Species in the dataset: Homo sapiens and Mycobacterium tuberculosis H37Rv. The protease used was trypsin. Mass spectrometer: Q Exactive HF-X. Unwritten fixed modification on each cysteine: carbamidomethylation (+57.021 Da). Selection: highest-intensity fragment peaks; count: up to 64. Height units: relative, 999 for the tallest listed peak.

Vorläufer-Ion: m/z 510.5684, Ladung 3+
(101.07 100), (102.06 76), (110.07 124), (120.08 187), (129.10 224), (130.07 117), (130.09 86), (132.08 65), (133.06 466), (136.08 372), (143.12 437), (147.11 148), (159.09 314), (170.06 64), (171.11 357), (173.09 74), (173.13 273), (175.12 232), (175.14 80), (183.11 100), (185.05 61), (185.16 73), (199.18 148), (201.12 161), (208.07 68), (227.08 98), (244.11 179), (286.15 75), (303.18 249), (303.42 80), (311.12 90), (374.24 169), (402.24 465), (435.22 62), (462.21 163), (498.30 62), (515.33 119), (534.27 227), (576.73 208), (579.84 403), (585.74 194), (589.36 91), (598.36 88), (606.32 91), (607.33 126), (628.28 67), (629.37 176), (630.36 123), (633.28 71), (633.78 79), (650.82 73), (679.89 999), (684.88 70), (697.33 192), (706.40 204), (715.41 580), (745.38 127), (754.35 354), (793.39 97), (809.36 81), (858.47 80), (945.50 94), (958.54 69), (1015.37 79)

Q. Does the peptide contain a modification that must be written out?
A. Yes. The peptide carries the following: oxidation on M3.

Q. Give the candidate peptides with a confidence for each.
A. DNM(ox)AHSLDDLVQR
Match confidence: probable

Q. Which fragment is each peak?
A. 175.12 is y(1), 303.18 is y(2), 402.24 is y(3), 515.33 is y(4), 630.36 is y(5), 745.38 is y(6), 858.47 is y(7), 945.50 is y(8), 650.82 is y(11)^2, 1015.37 is b(9), 286.15 is y(2)-NH3, 498.30 is y(4)-NH3, 101.07 is Imm-Q, 110.07 is Imm-H

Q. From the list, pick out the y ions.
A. y1, y2, y3, y4, y5, y6, y7, y8 and y11.

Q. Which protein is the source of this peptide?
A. Protein translocase subunit SecA 1 (secA1, P9WGP5, Mycobacterium tuberculosis), residues 188 to 200.

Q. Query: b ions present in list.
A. b9.